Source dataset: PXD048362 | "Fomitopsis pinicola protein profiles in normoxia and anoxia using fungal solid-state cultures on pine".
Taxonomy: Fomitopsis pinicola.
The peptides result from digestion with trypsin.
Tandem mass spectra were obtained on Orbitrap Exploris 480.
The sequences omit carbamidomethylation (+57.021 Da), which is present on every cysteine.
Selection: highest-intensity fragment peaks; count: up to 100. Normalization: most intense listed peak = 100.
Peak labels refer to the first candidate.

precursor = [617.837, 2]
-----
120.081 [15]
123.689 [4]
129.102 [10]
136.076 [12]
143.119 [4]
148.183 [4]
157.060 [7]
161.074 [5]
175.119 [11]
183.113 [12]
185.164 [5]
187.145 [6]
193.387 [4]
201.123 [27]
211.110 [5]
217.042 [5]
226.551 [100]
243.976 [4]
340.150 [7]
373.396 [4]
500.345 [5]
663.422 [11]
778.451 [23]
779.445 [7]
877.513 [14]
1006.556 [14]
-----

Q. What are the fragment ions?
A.
175.119	y1
663.422	y5
778.451	y6
877.513	y7
1006.556	y8
211.110	b2-H2O
340.150	b3-H2O
201.123	a2
136.076	immonium Y

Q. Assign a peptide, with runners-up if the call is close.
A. EVEVDYLLVR
ID confidence: 99%
Runners-up: n/a